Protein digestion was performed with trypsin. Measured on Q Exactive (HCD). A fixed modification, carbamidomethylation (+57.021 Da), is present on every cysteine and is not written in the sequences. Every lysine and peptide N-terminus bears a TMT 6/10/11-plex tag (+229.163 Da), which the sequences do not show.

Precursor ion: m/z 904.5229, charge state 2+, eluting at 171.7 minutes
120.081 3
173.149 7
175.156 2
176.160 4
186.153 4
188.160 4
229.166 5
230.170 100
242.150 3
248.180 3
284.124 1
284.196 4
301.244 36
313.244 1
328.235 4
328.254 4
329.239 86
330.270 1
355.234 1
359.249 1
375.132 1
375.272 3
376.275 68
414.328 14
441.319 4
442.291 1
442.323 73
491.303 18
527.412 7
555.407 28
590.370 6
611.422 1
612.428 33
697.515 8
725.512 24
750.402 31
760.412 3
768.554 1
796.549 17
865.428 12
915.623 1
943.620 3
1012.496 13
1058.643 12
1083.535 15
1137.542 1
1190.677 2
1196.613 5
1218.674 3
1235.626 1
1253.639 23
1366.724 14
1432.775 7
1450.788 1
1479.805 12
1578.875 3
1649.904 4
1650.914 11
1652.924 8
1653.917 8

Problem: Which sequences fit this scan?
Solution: VIIGLAFDCVDK (0.99)

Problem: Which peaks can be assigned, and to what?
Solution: 230.170 whole tag | 329.239 b1 | 442.323 b2 | 376.275 y1 | 301.244 a1 | 612.428 b4 | 750.402 y4 | 555.407 b3 | 725.512 b5 | 1253.639 y9 | 491.303 y2 | 796.549 b6 | 1083.535 y7 | 1366.724 y10 | 414.328 a2 | 1012.496 y6 | 1058.643 b8 | 1479.805 y11 | 865.428 y5 | 697.515 a5 | 1432.775 b11 | 527.412 a3 | 590.370 y3 | 1196.613 y8 | 284.196 internal-IIG | 943.620 b7 | 1218.674 b9 | 120.081 Imm-F | 242.150 internal-GLA | 1190.677 a9 | 768.554 a6 | 359.249 y1-NH3 | 355.234 internal-IGLA | 1235.626 y9-H2O | 915.623 a7 | 375.132 internal-DCV

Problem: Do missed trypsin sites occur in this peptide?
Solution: The peptide contains none.

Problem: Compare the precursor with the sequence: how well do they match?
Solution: Calc. m/z 904.5232, error -0.4 ppm.